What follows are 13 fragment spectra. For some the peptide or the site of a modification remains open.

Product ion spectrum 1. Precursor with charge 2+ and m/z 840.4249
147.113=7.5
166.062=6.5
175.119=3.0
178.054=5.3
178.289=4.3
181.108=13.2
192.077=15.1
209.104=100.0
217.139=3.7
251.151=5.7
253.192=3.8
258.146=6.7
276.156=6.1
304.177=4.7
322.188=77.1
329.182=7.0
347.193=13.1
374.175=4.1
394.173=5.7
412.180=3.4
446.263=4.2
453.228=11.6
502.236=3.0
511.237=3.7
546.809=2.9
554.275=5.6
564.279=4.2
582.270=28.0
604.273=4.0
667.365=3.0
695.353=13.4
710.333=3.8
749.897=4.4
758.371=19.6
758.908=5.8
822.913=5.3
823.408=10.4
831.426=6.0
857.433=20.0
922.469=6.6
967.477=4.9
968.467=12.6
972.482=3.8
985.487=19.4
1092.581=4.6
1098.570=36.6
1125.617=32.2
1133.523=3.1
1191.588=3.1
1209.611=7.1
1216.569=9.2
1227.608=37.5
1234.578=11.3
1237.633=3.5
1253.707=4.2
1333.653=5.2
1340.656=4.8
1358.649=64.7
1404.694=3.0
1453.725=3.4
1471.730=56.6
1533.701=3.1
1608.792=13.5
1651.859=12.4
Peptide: AHLMEIQVN[Ammonia-loss]GGTVAEK
How sure: medium
Measured neutral mass: 1678.835 Da
Fragment matches: 147.11 [y1], 181.11 [a2], 209.10 [b2], 251.15 [internal-HL], 258.15 [y2-18], 276.16 [y2], 304.18 [b3-18], 322.19 [b3], 329.18 [y3-18], 347.19 [y3], 374.18 [internal-LME], 446.26 [y4], 453.23 [b4], 502.24 [internal-MEIQ], 554.28 [a5], 582.27 [b5], 695.35 [b6], 758.37 [y8], 823.41 [b7], 831.43 [precursor-18(2+)], 857.43 [y9], 922.47 [b8], 967.48 [y10-18], 968.47 [y10-17], 985.49 [y10], 1098.57 [y11], 1133.52 [b11], 1209.61 [y12-18], 1216.57 [b12-18], 1227.61 [y12], 1234.58 [b12], 1333.65 [b13], 1340.66 [y13-18], 1358.65 [y13], 1404.69 [b14], 1453.73 [y14-18], 1471.73 [y14], 1608.79 [y15]

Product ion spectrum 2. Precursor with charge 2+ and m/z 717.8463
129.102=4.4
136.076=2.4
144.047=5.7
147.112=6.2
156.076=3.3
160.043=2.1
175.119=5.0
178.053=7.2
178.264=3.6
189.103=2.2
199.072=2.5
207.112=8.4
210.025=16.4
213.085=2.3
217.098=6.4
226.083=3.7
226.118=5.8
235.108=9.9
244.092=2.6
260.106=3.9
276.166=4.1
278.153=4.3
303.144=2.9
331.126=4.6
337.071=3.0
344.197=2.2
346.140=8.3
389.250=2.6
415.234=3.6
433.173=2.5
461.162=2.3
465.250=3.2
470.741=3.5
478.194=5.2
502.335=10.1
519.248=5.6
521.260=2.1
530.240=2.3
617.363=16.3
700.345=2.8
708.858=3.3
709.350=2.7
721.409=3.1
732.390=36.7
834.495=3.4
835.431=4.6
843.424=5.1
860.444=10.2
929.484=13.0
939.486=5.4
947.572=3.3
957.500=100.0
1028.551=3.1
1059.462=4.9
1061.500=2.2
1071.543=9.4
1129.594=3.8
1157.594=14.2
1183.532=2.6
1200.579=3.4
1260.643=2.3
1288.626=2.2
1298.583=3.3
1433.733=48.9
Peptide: FSENPQN[Deamidated]DLLTR
How sure: high
Error: -0.4 ppm
Organism: Mus musculus
Measured neutral mass: 1433.678 Da
Stretches of unproven order: F1-S2
Fragment matches: 175.12 [y1], 207.11 [a2], 217.10 [b2-18], 226.08 [internal-EN-18], 226.12 [internal-PQ], 235.11 [b2], 244.09 [internal-EN], 276.17 [y2], 331.13 [internal-SEN], 346.14 [b3-18], 389.25 [y3], 461.16 [b4-17], 470.74 [y8-17(2+)], 478.19 [b4], 502.34 [y4], 617.36 [y5], 732.39 [y6], 843.42 [y7-17], 860.44 [y7], 939.49 [y8-18], 957.50 [y8], 1071.54 [y9], 1200.58 [y10]

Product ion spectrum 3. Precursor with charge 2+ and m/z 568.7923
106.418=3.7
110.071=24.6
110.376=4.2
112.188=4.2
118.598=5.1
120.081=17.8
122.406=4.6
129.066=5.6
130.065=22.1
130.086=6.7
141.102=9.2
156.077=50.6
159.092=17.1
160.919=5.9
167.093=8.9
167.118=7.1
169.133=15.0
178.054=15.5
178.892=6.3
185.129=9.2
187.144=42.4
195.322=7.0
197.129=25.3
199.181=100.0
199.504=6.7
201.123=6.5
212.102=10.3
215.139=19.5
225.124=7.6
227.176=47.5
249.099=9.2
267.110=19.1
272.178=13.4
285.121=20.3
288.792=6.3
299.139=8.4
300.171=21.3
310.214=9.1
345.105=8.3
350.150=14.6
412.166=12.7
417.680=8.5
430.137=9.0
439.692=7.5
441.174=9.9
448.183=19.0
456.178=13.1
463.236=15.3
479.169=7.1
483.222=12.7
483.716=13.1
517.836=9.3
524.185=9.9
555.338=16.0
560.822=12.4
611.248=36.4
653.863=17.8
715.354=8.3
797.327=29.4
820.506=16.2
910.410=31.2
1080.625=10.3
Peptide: LILWYYEH
How sure: high
Error: -0.2 ppm
Organism: Mus musculus
Measured neutral mass: 1135.570 Da
Cleavage: one end was not made by the enzyme
Stretches of unproven order: none
Fragment matches: 110.07 [H immonium], 156.08 [y1], 159.09 [W immonium], 199.18 [a2], 227.18 [b2], 267.11 [y2-18], 272.18 [internal-LW-28], 285.12 [y2], 300.17 [internal-LW], 350.15 [internal-WY], 448.18 [y3], 456.18 [internal-YYE], 463.24 [internal-LWY], 611.25 [y4], 797.33 [y5], 910.41 [y6]

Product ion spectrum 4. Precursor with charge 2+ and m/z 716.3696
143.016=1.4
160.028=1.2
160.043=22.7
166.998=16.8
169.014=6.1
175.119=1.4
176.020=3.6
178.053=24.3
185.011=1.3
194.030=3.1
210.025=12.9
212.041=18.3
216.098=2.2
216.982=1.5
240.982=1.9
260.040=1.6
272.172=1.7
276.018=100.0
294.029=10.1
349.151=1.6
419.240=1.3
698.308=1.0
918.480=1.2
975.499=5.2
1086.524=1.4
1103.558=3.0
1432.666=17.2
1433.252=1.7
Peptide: SAGLQGSNQAVFPR
How sure: fairly high
Error: -1.4 ppm
Organism: Mus musculus
Measured neutral mass: 1430.725 Da
Stretches of unproven order: S1-G3, S7-V11
Fragment matches: 175.12 [y1], 216.10 [b3], 272.17 [y2], 419.24 [y3], 698.31 [b8-17], 918.48 [y8], 975.50 [y9], 1086.52 [y10-17], 1103.56 [y10]

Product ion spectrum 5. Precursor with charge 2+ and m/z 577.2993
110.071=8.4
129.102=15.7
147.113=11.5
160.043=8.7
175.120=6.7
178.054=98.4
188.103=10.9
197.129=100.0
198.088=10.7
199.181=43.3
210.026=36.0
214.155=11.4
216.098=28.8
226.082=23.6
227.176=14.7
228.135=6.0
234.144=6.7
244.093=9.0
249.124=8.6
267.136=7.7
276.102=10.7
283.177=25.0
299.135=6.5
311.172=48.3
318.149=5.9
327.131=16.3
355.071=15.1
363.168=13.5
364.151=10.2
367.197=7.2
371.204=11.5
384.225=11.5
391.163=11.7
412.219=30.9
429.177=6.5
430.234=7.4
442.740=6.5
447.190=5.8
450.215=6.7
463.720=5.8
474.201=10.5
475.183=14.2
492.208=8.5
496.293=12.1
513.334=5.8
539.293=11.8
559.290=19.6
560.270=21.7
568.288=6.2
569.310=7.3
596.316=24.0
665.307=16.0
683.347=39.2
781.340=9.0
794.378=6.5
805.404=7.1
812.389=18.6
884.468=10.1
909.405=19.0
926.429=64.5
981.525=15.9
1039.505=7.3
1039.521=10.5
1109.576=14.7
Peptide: LLNESGPAHSK via the M+1 peak
How sure: fairly high
Organism: Mus musculus
Measured neutral mass: 1152.584 Da (M+1 peak)
Stretches of unproven order: P7-A8
Fragment matches: 110.07 [H immonium], 129.10 [y1-18], 147.11 [y1], 199.18 [a2], 227.18 [b2], 234.14 [y2], 371.20 [y3], 463.72 [y9(2+)], 539.29 [y5], 568.29 [precursor-17(2+)], 596.32 [y6], 683.35 [y7], 794.38 [y8-18], 812.39 [y8], 909.41 [y9-17], 926.43 [y9], 1039.52 [y10]

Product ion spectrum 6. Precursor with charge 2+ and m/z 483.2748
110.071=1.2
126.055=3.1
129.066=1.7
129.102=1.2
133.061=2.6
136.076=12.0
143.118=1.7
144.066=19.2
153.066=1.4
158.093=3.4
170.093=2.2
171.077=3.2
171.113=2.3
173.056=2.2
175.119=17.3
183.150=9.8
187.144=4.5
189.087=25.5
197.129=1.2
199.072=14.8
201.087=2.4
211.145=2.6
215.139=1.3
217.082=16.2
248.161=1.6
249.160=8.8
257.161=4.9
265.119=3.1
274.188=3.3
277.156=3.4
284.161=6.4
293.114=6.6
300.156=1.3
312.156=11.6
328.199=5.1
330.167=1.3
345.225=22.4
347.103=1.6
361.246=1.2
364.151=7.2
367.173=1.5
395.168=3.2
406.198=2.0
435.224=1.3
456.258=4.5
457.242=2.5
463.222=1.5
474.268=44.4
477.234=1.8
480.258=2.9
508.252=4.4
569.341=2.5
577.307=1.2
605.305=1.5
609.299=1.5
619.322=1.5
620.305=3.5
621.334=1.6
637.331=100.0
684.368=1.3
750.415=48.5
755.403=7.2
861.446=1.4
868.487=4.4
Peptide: PLADAHLTK
How sure: medium
Measured neutral mass: 964.535 Da
Fragment matches: 110.07 [H immonium], 129.10 [y1-18], 183.15 [a2], 211.15 [b2], 248.16 [y2], 361.25 [y3], 474.27 [precursor-18(2+)], 569.34 [y5], 577.31 [a6], 605.31 [b6], 684.37 [y6], 755.40 [y7], 868.49 [y8]

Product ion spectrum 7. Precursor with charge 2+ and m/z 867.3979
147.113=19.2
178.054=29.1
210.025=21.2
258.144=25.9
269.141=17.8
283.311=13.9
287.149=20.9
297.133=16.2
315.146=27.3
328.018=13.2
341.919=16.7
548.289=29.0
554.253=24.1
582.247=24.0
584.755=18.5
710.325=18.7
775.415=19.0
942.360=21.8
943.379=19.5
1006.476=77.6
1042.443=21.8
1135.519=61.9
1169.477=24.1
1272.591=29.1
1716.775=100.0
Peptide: QWFHEAC[Carbamidomethyl]VQC[Carbamidomethyl]LQK
How sure: high
Error: -0.1 ppm
Organism: Mus musculus
Measured neutral mass: 1732.781 Da
Stretches of unproven order: Q1-W2, A6-C7, V8-Q9, C10-Q12
Fragment matches: 147.11 [y1], 258.14 [y2-17], 287.15 [a2], 297.13 [b2-18], 315.15 [b2], 548.29 [y4], 582.25 [b4-17], 584.76 [b9-18(2+)], 710.33 [y11(2+)], 775.42 [y6], 942.36 [b7-17], 1006.48 [y8], 1135.52 [y9], 1169.48 [b9-17], 1272.59 [y10]

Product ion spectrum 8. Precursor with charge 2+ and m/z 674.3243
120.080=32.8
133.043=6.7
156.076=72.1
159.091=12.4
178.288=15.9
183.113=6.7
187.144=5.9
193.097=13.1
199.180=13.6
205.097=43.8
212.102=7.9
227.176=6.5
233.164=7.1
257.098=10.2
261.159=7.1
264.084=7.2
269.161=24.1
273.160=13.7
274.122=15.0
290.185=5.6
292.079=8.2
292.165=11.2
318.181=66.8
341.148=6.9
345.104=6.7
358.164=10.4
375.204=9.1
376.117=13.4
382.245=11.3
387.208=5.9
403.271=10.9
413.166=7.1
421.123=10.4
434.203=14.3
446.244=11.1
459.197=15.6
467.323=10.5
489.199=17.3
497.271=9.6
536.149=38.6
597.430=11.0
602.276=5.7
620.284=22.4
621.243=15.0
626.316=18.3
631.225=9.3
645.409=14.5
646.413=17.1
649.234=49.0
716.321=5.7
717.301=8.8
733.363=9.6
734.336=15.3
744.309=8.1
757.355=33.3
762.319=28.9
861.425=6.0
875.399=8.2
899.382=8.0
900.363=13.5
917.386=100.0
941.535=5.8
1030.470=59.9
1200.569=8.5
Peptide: FGIIC[Carbamidomethyl]MEDLIH
How sure: high
Error: -1.7 ppm
Organism: Mus musculus
Measured neutral mass: 1346.634 Da
Cleavage: one end was not made by the enzyme
Stretches of unproven order: none
Fragment matches: 120.08 [F immonium], 133.04 [C(cam) immonium], 156.08 [y1], 199.18 [internal-II-28], 205.10 [b2], 227.18 [internal-II], 264.08 [internal-C[Carbamidomethyl]M-28], 269.16 [y2], 274.12 [internal-IC[Carbamidomethyl]], 290.19 [a3], 292.08 [internal-C[Carbamidomethyl]M], 318.18 [b3], 376.12 [internal-MED], 382.25 [y3], 387.21 [internal-IIC[Carbamidomethyl]], 421.12 [internal-C[Carbamidomethyl]ME], 459.20 [y7(2+)], 489.20 [internal-MEDL], 497.27 [y4], 536.15 [internal-C[Carbamidomethyl]MED], 626.32 [y5], 757.36 [y6], 899.38 [y7-18], 917.39 [y7], 1030.47 [y8], 1200.57 [y10]

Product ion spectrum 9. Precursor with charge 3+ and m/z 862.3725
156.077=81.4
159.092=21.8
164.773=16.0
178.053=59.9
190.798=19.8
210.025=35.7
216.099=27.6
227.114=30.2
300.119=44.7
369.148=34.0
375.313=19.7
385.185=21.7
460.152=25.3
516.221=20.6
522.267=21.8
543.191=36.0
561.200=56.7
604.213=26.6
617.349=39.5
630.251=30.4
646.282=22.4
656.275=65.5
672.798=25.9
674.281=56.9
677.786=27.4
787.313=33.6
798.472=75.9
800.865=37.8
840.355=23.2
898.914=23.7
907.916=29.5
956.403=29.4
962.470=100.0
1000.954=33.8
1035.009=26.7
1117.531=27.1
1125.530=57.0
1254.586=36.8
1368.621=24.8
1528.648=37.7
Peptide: PSDC[Carbamidomethyl]TLPSAQC[Carbamidomethyl]NEYSEEEELVK
How sure: fairly high
Error: +0.4 ppm
Measured neutral mass: 2584.096 Da
Stretches of unproven order: P1-D3, P7-Q10, S15-E17, E18-K22
Fragment matches: 300.12 [b3], 460.15 [b4], 543.19 [b5-18], 561.20 [b5], 617.35 [y5], 646.28 [a6], 656.28 [b6-18], 674.28 [b6], 840.36 [b8-18], 956.40 [y16(2+)], 962.47 [y8], 1125.53 [y9], 1254.59 [y10], 1368.62 [y11], 1528.65 [y12]

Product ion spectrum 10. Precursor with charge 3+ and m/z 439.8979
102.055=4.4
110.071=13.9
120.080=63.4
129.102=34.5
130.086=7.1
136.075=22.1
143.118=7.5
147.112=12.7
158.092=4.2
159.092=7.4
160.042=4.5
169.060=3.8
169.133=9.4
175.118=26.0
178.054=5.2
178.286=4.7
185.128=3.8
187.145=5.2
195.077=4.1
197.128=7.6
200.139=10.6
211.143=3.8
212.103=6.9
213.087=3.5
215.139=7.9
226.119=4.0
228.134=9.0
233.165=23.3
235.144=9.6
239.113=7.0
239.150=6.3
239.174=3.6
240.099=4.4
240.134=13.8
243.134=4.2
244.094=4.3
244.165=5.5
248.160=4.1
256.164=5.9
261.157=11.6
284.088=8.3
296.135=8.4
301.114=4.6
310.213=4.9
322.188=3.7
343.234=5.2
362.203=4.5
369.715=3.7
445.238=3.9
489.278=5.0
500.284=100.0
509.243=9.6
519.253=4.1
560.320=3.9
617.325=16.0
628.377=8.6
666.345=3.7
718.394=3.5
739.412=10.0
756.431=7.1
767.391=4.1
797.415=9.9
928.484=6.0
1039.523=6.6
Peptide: FLEGDQKPVER
How sure: high
Error: -0.5 ppm
Organism: Mus musculus
Measured neutral mass: 1316.672 Da
Cleavage: one end was not made by the enzyme
Stretches of unproven order: F1-L2, G4-D5, P8-E10
Fragment matches: 102.06 [E immonium], 120.08 [F immonium], 158.09 [y1-17], 169.13 [internal-PV-28], 175.12 [y1], 197.13 [internal-PV], 215.14 [internal-LE-28], 233.17 [a2], 243.13 [internal-LE], 244.09 [internal-DQ], 261.16 [b2], 301.11 [internal-GDQ], 362.20 [a3], 369.72 [y6-18(2+)], 500.28 [y4], 628.38 [y5], 739.41 [y6-17], 756.43 [y6], 928.48 [y8], 1039.52 [y9-18]

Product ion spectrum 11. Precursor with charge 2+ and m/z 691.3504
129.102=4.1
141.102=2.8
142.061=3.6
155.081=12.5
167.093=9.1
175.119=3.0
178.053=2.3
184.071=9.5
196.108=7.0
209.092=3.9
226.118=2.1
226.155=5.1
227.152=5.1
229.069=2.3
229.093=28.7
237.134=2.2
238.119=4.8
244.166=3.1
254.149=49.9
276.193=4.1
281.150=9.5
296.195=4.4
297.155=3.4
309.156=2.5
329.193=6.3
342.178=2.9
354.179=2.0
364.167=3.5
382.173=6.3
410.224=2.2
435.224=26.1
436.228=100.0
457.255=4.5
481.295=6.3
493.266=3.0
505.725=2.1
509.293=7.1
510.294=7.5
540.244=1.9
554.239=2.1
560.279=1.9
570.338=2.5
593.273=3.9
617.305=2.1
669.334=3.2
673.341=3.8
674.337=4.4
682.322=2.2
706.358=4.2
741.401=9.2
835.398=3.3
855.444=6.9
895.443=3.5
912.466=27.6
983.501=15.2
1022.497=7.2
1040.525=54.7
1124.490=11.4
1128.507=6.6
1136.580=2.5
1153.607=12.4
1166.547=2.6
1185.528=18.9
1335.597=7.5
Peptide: [Carbamidomethyl]-GNLGAGNGNLQGPR
How sure: medium
Measured neutral mass: 1380.686 Da
Fragment matches: 175.12 [y1], 229.09 [b2], 329.19 [y3], 342.18 [b3], 382.17 [b4-17], 457.26 [y4], 570.34 [y5], 741.40 [y7], 855.44 [y8], 895.44 [y9-17], 912.47 [y9], 983.50 [y10], 1040.53 [y11], 1136.58 [y12-17], 1153.61 [y12]

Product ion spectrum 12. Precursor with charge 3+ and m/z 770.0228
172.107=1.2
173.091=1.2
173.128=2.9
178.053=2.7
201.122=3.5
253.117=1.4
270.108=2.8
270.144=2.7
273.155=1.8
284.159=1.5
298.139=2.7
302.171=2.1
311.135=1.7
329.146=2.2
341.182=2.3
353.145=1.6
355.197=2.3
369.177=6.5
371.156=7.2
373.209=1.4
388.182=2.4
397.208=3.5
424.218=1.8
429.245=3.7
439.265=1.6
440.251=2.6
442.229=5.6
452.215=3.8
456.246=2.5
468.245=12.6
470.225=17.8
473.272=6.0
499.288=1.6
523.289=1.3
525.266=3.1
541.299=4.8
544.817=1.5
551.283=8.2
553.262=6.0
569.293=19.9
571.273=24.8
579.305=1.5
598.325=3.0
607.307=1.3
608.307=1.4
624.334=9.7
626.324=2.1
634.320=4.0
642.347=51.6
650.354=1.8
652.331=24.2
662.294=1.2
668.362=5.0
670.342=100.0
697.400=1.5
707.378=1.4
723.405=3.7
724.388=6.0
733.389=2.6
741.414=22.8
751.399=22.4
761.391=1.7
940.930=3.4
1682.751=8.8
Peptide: not identified
Measured neutral mass: 2307.047 Da

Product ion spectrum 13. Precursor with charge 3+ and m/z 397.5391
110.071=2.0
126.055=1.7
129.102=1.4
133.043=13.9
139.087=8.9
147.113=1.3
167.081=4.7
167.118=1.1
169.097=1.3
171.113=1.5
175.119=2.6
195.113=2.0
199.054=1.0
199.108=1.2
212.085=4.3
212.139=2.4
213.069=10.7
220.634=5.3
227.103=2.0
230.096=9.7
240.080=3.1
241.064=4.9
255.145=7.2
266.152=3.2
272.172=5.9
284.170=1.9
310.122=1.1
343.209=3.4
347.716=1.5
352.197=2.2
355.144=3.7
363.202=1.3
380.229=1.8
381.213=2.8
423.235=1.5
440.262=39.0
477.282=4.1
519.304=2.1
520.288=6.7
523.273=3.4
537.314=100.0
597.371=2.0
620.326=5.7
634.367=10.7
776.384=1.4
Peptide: QGNVTAPGGHPR
How sure: low
Measured neutral mass: 1189.595 Da
Fragment matches: 110.07 [H immonium], 175.12 [y1], 255.15 [y2-17], 272.17 [y2], 523.27 [y5], 620.33 [y6]

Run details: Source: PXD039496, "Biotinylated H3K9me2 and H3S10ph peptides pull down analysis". organism=Mus musculus. Biotinylated peptides bound to streptavidin magnetic beads, incubated with RIPA cell lysate, washed, on-bead trypsin digestion. The proteins were cleaved with trypsin. Note that the instrument was Orbitrap Fusion Lumos. Charge deconvolution was applied to those fragments whose charge was readable.